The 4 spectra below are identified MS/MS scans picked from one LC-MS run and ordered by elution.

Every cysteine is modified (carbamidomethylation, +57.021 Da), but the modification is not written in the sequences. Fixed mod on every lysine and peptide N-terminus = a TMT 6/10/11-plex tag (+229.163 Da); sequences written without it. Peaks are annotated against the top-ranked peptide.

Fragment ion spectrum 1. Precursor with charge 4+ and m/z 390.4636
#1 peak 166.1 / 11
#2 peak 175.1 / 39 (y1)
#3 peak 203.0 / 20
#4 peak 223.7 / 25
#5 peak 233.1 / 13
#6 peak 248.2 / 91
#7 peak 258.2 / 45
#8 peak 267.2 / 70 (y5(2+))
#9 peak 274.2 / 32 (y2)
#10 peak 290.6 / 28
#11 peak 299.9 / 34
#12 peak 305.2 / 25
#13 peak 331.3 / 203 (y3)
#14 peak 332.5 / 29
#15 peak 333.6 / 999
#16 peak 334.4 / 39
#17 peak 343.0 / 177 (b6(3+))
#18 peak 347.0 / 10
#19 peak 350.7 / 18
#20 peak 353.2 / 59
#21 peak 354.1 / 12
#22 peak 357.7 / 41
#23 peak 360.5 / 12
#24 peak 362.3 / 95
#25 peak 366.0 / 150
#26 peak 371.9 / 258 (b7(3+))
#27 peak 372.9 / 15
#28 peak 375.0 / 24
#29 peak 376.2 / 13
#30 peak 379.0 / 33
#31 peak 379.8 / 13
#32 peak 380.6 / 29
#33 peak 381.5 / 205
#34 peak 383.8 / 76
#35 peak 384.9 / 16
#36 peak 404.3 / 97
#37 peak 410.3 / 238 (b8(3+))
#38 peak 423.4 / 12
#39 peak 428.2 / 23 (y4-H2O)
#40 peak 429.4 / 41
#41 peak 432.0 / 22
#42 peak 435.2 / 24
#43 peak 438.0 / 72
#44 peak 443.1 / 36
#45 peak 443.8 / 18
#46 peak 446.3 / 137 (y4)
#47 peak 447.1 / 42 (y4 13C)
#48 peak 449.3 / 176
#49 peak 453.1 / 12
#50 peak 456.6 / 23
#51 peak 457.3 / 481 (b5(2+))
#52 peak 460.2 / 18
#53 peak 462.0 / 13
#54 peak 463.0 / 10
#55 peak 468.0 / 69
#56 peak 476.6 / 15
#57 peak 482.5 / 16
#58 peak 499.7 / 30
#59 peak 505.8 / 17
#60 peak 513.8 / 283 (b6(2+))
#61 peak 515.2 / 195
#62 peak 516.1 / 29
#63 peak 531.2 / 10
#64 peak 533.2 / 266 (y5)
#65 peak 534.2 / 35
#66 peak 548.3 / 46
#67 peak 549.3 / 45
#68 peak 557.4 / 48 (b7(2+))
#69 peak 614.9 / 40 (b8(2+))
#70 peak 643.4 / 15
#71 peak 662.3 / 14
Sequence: VYHHFISDGVR (confident, 99%)
Protein match: Complement C3 (C3, P01024); Species: Homo sapiens; Termini: one end was not made by the enzyme

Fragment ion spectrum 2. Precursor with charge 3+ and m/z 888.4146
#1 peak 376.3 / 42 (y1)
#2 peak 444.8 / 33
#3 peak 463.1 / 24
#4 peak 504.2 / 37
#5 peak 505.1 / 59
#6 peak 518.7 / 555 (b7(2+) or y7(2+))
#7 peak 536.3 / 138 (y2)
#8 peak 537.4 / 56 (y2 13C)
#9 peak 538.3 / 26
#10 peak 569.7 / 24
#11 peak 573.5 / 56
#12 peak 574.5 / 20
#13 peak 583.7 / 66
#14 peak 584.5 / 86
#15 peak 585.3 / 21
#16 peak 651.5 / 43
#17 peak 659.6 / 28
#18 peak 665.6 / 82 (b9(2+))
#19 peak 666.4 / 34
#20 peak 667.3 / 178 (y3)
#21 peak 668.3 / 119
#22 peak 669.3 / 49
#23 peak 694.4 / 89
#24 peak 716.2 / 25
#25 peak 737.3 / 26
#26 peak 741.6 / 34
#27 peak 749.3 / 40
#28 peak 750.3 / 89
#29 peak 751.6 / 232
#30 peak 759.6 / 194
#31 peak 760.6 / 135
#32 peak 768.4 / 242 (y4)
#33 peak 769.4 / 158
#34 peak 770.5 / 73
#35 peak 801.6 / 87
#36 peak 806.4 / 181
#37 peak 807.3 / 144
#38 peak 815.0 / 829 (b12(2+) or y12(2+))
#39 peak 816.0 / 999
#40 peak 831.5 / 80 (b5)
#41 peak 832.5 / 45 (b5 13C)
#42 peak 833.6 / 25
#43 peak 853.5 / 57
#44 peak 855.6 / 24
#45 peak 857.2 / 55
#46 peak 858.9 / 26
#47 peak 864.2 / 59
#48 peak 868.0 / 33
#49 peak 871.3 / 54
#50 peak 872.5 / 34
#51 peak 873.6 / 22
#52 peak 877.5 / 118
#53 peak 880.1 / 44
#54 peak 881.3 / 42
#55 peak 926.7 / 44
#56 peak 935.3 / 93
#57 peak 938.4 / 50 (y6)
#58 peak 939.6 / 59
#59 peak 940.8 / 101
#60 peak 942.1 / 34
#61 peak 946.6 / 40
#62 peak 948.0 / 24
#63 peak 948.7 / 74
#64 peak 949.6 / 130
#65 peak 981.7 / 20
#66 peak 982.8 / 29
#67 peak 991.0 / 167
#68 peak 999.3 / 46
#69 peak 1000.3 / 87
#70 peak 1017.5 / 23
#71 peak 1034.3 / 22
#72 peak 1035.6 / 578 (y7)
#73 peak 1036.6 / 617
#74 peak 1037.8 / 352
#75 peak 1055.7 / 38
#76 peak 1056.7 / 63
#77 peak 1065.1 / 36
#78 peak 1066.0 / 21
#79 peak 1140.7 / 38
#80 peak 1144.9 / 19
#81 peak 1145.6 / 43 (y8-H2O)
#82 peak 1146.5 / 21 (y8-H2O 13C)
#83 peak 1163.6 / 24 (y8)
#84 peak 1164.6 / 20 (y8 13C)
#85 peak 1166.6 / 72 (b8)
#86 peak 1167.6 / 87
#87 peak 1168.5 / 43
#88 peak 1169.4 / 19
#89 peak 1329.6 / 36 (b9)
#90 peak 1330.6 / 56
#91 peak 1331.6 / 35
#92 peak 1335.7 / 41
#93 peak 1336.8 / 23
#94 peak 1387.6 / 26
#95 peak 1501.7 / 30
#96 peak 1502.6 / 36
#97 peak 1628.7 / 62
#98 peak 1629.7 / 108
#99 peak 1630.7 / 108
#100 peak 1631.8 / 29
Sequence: MHSMN(deam)GFMYGNQPGLTMCK (fairly confident, 95%)
Protein match: Ceruloplasmin (CP, P00450); Species: Homo sapiens

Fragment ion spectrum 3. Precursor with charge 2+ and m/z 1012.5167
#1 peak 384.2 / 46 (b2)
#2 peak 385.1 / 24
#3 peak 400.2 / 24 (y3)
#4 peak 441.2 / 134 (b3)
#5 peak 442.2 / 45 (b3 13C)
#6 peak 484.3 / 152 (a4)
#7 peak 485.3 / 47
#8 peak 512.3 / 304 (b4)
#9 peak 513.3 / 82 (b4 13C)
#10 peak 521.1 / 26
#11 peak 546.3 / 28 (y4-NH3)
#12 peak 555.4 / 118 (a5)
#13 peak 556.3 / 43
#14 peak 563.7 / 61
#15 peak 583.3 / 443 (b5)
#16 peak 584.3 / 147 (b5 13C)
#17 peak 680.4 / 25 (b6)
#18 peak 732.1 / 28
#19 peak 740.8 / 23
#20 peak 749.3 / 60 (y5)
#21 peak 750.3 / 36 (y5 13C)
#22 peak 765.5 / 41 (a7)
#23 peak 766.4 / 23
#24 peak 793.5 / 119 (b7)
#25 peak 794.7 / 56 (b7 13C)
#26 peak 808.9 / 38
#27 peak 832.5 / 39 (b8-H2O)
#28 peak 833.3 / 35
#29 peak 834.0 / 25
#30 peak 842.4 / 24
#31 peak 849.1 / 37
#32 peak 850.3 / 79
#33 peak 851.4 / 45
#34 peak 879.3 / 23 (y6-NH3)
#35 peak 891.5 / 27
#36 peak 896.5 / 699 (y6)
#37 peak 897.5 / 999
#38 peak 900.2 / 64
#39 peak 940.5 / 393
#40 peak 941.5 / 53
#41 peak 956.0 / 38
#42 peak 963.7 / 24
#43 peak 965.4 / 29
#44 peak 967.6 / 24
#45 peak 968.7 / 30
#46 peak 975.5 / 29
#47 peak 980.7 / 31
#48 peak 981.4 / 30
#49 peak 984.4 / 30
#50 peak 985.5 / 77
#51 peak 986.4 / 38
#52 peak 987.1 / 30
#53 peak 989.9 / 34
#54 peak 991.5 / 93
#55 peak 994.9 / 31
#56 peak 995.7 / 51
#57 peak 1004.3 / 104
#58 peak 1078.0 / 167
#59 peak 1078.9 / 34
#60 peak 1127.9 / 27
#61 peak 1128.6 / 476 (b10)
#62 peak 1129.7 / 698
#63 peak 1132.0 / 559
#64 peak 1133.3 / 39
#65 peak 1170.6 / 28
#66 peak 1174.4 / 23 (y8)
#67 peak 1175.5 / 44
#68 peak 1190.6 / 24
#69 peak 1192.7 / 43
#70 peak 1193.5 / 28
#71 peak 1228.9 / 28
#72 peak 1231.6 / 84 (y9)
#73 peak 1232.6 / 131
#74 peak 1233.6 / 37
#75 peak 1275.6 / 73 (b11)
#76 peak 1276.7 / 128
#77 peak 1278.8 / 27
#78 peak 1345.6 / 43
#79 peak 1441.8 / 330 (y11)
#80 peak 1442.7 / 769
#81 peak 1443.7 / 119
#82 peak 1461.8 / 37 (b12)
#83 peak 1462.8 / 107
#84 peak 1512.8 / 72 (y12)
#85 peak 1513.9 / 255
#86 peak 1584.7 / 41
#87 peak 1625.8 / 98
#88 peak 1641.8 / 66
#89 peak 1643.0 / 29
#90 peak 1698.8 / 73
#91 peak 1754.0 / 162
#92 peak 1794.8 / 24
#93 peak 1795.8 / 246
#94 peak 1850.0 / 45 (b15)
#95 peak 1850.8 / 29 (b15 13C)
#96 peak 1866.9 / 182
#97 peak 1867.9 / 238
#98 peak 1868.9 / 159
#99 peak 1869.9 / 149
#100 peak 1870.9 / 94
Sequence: PGGAAPLGYDFWYQPR (confident, 99%)
Protein match: Methanethiol oxidase (SELENBP1, Q13228); Species: Homo sapiens

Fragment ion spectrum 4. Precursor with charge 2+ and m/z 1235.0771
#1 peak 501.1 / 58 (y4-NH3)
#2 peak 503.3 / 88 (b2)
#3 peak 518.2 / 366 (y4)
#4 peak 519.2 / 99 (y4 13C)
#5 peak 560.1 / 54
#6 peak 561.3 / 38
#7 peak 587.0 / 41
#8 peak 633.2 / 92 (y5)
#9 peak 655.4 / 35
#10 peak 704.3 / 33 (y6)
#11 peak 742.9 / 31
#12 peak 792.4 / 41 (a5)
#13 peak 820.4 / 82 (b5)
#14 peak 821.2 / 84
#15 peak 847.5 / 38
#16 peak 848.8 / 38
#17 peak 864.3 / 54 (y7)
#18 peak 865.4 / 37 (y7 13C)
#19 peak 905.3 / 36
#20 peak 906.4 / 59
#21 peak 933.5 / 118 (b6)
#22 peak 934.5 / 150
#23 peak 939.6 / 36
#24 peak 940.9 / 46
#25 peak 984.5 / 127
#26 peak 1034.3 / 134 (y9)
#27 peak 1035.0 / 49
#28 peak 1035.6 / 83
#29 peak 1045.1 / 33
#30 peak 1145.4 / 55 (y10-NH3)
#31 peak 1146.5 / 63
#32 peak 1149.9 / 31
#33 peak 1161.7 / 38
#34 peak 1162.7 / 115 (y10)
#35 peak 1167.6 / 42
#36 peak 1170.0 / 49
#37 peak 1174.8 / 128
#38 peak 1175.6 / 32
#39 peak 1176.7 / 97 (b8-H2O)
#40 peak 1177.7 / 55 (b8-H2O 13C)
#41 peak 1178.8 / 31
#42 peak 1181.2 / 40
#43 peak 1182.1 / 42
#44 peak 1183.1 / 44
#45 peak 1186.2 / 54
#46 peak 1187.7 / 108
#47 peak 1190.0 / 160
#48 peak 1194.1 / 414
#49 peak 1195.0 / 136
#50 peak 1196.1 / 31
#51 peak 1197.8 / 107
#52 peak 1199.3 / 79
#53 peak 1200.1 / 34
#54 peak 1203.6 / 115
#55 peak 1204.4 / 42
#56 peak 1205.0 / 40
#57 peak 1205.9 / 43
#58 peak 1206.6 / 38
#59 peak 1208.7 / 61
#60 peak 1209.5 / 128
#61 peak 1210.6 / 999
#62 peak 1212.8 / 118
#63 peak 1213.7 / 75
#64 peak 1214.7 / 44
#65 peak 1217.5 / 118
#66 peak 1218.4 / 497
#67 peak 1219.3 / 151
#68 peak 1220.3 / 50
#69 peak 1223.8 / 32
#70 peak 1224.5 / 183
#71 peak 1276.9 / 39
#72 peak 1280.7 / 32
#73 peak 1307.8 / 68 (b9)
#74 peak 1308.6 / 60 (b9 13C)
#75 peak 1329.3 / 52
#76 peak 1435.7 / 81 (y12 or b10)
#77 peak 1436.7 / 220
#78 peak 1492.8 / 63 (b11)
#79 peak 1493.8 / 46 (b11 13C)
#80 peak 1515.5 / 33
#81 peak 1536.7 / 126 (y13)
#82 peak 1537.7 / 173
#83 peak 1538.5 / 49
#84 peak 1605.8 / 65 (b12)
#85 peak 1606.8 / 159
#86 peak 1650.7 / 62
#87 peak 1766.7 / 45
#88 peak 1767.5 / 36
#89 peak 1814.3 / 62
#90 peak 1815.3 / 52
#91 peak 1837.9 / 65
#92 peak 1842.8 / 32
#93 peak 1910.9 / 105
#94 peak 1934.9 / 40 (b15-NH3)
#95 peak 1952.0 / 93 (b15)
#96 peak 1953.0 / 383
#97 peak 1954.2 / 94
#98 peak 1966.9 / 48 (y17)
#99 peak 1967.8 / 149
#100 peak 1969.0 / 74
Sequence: SWGPYITCIQGLCAN(deam)NNDR (fairly confident, 95%)
Protein match: Transcobalamin-1 (TCN1, P20061); Species: Homo sapiens

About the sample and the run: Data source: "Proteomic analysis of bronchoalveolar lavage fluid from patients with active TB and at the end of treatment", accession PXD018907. This one is from Homo sapiens. Proteins were proteolysed with trypsin. Instrument: Orbitrap Fusion Lumos (fragmentation by CID). Fragment masses are of low resolution, good to about 0.5 m/z.